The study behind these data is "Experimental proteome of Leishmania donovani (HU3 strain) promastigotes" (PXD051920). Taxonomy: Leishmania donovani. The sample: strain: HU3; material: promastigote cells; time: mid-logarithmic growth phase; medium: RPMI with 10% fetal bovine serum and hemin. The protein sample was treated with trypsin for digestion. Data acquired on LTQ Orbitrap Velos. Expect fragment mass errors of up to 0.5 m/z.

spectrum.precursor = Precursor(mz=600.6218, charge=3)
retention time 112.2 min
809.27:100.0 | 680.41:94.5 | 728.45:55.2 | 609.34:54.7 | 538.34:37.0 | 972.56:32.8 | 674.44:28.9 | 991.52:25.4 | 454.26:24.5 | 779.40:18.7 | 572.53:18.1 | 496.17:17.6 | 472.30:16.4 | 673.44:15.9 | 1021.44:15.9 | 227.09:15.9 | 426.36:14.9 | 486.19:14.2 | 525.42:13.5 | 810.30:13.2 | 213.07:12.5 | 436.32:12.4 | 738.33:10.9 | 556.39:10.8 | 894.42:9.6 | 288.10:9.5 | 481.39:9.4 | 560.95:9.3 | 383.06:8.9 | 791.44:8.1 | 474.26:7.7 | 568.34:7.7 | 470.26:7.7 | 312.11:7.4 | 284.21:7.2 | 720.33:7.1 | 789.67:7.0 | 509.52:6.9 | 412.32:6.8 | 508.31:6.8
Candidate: ADTHPDTAPDVAAYLDK
ID confidence: almost certain
Modifications: none
Explained intensity: 54%
Bonds covered: 9 of 16
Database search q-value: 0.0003
Observed mass: 1798.844 Da
Order not fixed by the main ion series: A1-T3, P5-T7, Y14-K17
Fragment annotation:
* 538.34 = y4
* 609.34 = y5
* 680.41 = y6
* 779.40 = y7
* 894.42 = y8
* 991.52 = y9
* 496.17 = y9^2
* 288.10 = b3
* 213.07 = b4^2
* 738.33 = b7
* 809.27 = b8
* 1021.44 = b10
* 560.95 = b11^2
* 720.33 = b7-H2O
* 810.30 = b8 M+1